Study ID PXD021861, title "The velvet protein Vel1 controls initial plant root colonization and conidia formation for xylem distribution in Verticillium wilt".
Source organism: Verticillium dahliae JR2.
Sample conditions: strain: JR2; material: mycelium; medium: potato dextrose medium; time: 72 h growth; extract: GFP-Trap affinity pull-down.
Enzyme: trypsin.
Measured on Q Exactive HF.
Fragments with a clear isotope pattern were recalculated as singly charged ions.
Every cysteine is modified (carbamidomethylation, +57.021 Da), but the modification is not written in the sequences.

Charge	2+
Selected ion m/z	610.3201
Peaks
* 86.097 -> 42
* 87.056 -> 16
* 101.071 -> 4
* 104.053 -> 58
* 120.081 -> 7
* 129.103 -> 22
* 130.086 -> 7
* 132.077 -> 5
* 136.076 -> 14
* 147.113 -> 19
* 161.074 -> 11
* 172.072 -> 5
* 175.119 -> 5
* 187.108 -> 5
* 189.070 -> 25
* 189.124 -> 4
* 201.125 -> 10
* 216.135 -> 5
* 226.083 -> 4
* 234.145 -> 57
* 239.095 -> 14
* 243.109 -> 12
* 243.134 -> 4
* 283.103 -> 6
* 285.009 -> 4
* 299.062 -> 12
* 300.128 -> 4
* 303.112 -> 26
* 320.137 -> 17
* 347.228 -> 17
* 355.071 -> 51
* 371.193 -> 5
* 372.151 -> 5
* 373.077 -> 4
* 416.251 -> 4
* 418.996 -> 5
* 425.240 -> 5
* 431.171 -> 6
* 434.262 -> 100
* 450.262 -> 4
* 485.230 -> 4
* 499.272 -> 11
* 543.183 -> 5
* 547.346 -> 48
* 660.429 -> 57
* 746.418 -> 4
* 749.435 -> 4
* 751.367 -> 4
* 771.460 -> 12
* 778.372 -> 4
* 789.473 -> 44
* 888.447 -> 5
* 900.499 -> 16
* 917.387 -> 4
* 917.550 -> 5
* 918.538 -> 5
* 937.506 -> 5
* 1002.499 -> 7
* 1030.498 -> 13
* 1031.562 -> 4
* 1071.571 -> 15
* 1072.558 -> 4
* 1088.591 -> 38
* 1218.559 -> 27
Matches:
  MGNQELISLSK	0.99
Bond coverage: 10 of 10
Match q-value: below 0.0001
From protein: Amine oxidase domain-containing protein (BJF96_g5050, A0A2J8ECS8)
Order not shown by the fragments: none
Fragment assignments: L/I immonium 86.097 | N immonium 87.056 | Q immonium 101.071 | M immonium 104.053 | y1-18 129.103 | y1-17 130.086 | y1 147.113 | a2 161.074 | int. GN 172.072 | b2 189.070 | int. IS 201.125 | y2-18 216.135 | y2 234.145 | int. NQ 243.109 | int. EL 243.134 | int. GNQ 300.128 | b3 303.112 | y3 347.228 | int. QEL 371.193 | int. NQE 372.151 | y4-18 416.251 | b4 431.171 | y4 434.262 | y8-18^2 450.262 | b5-17 543.183 | y5 547.346 | y6 660.429 | y7-18 771.460 | y7 789.473 | y8-17 900.499 | y9 1031.562 | y10-17 1071.571 | y10 1088.591